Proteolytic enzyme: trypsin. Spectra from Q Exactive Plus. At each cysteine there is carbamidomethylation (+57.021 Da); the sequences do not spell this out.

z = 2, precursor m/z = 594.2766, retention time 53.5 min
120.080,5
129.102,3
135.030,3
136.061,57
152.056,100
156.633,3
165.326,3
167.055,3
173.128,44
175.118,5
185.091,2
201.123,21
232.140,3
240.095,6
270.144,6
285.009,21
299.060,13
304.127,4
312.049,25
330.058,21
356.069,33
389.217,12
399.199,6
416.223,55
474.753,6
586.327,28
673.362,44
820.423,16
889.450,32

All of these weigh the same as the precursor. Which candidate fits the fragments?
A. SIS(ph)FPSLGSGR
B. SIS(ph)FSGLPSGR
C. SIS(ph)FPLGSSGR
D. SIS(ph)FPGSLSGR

Final answer: B, SIS(ph)FSGLPSGR.

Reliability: 99%
Ions assigned: 416.223 [y(4)], 673.362 [y(7)], 173.128 [a(2)], 889.450 [y(9)-H3PO4], 586.327 [y(6)], 201.123 [b(2)], 820.423 [y(8)], 270.144 [b(3)-H3PO4], 399.199 [y(4)-NH3], 120.080 [F immonium], 175.118 [y(1)], 232.140 [y(2)], 185.091 [PS internal]